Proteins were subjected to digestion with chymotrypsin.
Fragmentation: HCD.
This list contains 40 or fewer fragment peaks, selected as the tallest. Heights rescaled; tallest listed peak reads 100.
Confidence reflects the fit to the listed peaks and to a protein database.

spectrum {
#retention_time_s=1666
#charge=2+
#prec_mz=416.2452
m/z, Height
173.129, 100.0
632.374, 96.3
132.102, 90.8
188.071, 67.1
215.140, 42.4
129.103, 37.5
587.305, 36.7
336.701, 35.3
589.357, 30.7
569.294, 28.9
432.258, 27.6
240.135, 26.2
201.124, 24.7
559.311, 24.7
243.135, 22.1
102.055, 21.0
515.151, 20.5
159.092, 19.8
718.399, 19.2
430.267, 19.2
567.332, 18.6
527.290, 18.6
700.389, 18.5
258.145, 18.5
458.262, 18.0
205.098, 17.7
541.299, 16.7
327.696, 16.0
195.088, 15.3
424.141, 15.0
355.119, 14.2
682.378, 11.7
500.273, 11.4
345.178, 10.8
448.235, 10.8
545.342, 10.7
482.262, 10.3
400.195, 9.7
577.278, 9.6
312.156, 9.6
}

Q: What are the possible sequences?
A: LEKESIL
Assignment confidence: 0.99
Close rivals: -

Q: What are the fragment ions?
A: 102.055 (imm(E)); 132.102 (y1); 215.140 (a2); 243.135 (b2); 345.178 (int(KES)); 458.262 (int(KESI)); 482.262 (b4-H2O); 500.273 (b4); 559.311 (a5); 569.294 (b5-H2O); 587.305 (b5); 589.357 (y5); 682.378 (b6-H2O); 700.389 (b6); 718.399 (y6)

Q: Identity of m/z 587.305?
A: The peak at m/z 587.305 is b5: the first 5 residues (LEKES), charge 1+.

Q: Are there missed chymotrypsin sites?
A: 1: after L1.